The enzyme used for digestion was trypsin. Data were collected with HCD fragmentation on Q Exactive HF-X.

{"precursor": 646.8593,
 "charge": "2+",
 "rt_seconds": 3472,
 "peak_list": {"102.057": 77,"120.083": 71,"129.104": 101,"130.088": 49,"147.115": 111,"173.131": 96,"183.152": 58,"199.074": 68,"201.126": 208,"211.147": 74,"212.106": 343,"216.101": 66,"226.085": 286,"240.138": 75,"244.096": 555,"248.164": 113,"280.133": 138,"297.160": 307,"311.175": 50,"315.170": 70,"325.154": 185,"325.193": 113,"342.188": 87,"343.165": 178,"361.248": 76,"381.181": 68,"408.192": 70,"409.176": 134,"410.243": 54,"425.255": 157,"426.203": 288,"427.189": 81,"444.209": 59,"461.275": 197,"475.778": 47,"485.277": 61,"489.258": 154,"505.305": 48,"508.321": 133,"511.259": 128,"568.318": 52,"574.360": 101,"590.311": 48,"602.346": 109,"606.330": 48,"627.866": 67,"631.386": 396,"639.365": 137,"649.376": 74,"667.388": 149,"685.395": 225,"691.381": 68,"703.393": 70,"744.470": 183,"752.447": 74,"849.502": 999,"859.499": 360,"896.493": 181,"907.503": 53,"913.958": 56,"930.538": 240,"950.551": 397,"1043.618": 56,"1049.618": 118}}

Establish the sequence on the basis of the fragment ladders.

Since the precursor at m/z 646.8593 has charge 2+, its neutral mass is 1291.704 Da.

y series from the C-terminal end, starting value H2O + H+ (19.018):
y1 147.115: +128.097 = K
y2 248.164: +101.049 = T
y3 361.248: +113.084 = L/I
y4 508.321: +147.073 = F
y5 639.365: +131.044 = M
y6 752.447: +113.082 = L/I
y7 849.502: +97.055 = P
y8 950.551: +101.049 = T
y9 1049.618: +99.067 = V
MH+ - last y ion: 243.09 = possibly D + Q, or E + N, or G + W (order not shown)

Stepping through the b ions from the N-terminus, beginning from a proton (1.007):
b2 244.096: +243.089 = possibly D + Q, or E + N, or G + W (order not shown)
b3 343.165: +99.069 = V

Combined: [gap 243.089]VTPLMFLTK. These steps give only the mass of each gap. L is written for L/I.

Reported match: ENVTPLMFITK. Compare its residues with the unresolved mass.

EN accounts for the 243.089 gap (calc. 243.086).
The peptide's calculated mass is 1291.685 Da.

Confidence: firm, 99%
What each peak is: 147.115 y_1, 248.164 y_2, 361.248 y_3, 508.321 y_4, 639.365 y_5, 752.447 y_6, 849.502 y_7, 425.255 y_7++, 950.551 y_8, 475.778 y_8++, 1049.618 y_9, 244.096 b_2, 343.165 b_3, 129.104 y_1-H2O, 130.088 y_1-NH3, 311.175 y_5-H2O++, 226.085 b_2-H2O, 325.154 b_3-H2O, 426.203 b_4-H2O, 427.189 b_4-NH3, 102.057 a_1, 216.101 a_2, 315.170 a_3, 173.131 internal VT-CO, 183.152 internal PL-CO, 201.126 internal VT, 211.147 internal PL, 342.188 internal PLM, 489.258 internal PLMF, 602.346 internal PLMFI, 703.393 internal PLMFIT, 120.083 Imm-F
Likely co-fragmented peptide: EKGGLTVPNLADLGLSNIK, charge 3, m/z 647.04; its peaks: 461.275 y_4, 485.277 b_5, 574.360 y_5, 631.386 y_6, 685.395 b_7, 744.470 y_7, 859.499 y_8, 896.493 b_9, 930.538 y_9, 1043.618 y_10